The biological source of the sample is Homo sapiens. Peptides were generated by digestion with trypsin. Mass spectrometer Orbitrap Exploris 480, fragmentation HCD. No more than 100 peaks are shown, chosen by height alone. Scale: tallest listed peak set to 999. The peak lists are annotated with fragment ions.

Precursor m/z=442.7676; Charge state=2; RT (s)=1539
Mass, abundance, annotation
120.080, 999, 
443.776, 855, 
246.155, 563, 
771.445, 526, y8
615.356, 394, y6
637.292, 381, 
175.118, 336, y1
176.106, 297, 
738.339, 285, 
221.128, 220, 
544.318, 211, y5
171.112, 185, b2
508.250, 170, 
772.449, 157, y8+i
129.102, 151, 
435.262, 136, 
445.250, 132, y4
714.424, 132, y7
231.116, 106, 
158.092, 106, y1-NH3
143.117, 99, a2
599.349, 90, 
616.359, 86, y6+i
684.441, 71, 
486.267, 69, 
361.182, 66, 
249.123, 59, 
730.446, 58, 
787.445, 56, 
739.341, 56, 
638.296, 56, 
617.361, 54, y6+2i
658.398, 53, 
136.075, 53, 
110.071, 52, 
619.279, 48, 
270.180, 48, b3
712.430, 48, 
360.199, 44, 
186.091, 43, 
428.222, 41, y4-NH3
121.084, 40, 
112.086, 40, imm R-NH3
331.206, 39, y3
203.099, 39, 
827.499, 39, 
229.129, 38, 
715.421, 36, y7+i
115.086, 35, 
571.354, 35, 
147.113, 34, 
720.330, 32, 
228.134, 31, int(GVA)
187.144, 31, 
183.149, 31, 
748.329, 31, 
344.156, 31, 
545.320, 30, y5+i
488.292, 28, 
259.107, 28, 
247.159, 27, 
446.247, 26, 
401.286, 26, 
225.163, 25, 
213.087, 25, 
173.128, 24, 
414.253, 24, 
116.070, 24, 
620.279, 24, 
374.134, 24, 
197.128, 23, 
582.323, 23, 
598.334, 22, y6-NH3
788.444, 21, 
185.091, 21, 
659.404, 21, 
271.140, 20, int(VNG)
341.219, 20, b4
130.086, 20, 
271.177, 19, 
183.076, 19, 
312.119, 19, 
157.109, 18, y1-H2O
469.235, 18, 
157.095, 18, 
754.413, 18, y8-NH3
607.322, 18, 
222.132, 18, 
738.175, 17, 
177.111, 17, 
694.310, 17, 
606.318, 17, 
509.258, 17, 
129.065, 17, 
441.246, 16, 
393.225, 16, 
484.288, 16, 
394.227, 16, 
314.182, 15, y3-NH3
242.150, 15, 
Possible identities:
1. IGVAVNGVR: confident, 99%
Modified residues: none; Formula: C38H69N13O11; Precursor mass error: -3.7 ppm; Share of listed intensity explained: 31%; Bond coverage: 7 of 8; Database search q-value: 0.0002; Protein: Transcription elongation factor A protein 3 (TCEA3, O75764); Protein positions: 48-56; Protein's organism: Homo sapiens; Observed mass: 883.521 Da; Order not shown by the fragments: G7-V8
Another precursor seems to contribute: FTEFDAR, charge 2, m/z 443.21; its peaks: y2 246.155, b2 249.123, y3 361.182, y4 508.250, y5 637.292, y6 738.339